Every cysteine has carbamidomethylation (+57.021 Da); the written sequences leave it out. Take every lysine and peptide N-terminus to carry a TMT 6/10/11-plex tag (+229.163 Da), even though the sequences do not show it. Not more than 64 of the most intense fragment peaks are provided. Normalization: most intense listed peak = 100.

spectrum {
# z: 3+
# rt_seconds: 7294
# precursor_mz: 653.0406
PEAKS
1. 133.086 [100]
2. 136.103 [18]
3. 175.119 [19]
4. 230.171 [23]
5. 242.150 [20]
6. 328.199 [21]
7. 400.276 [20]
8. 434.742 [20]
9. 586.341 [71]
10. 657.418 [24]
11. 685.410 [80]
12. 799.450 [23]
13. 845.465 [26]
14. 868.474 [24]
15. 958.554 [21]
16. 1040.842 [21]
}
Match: VAEGVNSLLQMAGLLGR
Probability correct: 0.90
Molecular formula: C82[13C]4H150N23[15N]O25S
Calculated monoisotopic mass: 1956.1029 Da
Mass error: -1.5 ppm
Explained intensity: 70%
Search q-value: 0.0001
Source protein: Replication factor C subunit 2 (rfc2, A0A8M1N4C3)
Position in protein: 326-342
Order not shown by the fragments: V1-A2, E3-G4, S7-L8, Q10-G16
Identified fragments: 175.119 y1; 845.465 y8; 958.554 y9; 400.276 b2; 586.341 b4; 685.410 b5; 799.450 b6; 328.199 y3-NH3; 868.474 b7-H2O; 657.418 a5; 242.150 internal LQ; 230.171 intact tag

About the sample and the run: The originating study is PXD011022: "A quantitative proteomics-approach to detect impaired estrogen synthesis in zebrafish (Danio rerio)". Sample: Danio rerio. Zebrafish were exposed for 21 days to the aromatase inhibitor fadrozole at 0, 0.1, 1 and 10 µg/L in a fish short-term reproduction assay to link aromatase inhibition with reproductive effects. Liver and gonad proteomes of each sex were quantified by TMT-6plex, with the dose groups and replicates pooled into one multiplexed run per tissue. Conditions of this sample: material: testis; time: 21 days exposure. Cleavage enzyme: trypsin. Instrument of acquisition: Q Exactive.